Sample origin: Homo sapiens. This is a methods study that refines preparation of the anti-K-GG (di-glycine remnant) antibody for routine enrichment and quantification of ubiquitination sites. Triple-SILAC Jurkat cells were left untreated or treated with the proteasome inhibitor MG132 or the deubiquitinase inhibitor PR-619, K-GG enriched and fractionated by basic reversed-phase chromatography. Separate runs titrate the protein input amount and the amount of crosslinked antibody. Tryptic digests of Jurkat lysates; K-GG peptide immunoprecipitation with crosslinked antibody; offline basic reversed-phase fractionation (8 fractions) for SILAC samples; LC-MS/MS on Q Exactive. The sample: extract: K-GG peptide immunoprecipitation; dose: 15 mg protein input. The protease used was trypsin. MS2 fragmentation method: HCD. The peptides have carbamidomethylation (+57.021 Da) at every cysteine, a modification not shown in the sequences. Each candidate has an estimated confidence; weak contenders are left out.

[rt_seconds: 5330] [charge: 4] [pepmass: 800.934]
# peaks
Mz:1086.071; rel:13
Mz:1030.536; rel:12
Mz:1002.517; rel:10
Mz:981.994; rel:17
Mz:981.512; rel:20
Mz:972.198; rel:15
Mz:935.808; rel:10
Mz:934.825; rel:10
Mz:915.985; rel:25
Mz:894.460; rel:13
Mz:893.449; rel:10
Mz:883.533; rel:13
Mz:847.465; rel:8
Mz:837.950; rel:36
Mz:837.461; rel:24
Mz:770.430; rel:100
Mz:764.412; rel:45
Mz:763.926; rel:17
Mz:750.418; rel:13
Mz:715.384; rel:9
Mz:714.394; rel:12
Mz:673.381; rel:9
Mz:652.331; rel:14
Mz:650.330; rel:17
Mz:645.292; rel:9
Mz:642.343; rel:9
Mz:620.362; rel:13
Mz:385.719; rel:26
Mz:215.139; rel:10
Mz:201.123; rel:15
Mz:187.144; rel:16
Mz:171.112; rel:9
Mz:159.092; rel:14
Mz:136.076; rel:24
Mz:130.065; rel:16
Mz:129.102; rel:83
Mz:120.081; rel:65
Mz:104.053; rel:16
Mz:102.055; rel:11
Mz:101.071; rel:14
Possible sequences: {"GTKPFKPLEQLMGVFPAASGNFLPPSWRK": 0.90}
Formula: C151H230N38O37S; Order taken from the database: G1-K3, P4-L11, P16-N21, F22-L23, P25-K29
Fragment ions: y6 (770.430) | y1-H2O (129.102) | imm. F (120.081) | y14++ (764.412) | y15++ (837.950) | y6++ (385.719) | y17++ (915.985) | b15++ (837.461) | y18++ (981.512) | b14++ (763.926) | imm. M (104.053) | y26+++ (972.198) | imm. W (159.092) | imm. Q (101.071) | b11++ (620.362) | b21++ (1086.071) | b13++ (714.394) | imm. E (102.055) | y5 (673.381)